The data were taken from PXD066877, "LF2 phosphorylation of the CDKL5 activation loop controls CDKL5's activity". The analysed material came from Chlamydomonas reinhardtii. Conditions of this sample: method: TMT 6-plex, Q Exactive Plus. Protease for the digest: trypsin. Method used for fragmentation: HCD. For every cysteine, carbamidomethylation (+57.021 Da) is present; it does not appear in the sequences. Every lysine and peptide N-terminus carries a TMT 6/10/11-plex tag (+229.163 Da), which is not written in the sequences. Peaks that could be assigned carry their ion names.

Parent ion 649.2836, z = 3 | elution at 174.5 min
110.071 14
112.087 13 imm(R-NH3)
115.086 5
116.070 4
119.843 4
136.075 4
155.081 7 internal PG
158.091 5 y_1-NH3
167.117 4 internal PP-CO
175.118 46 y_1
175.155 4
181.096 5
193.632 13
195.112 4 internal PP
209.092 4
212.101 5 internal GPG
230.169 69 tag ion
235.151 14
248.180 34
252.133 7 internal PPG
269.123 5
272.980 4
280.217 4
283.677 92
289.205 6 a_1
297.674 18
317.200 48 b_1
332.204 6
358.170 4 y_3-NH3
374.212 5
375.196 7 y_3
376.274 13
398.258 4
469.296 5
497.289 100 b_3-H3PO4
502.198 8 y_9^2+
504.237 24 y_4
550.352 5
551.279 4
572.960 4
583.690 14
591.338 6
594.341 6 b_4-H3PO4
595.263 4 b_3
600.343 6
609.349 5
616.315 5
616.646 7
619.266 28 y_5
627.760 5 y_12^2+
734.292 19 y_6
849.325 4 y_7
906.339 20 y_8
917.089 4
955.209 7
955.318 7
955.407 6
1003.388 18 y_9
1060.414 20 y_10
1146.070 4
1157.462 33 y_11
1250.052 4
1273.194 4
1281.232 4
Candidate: SPT[Phospho]PPPGPGDDDEAER
Confidence: firm
Other contenders: nothing close
PTMs: phosphorylation on T3 | Calculated mass: 1944.8305 Da | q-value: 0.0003 | Species: Chlamydomonas reinhardtii | Precursor neutral mass: 1944.829 Da | Order not shown by the fragments: P2-T3, A14-E15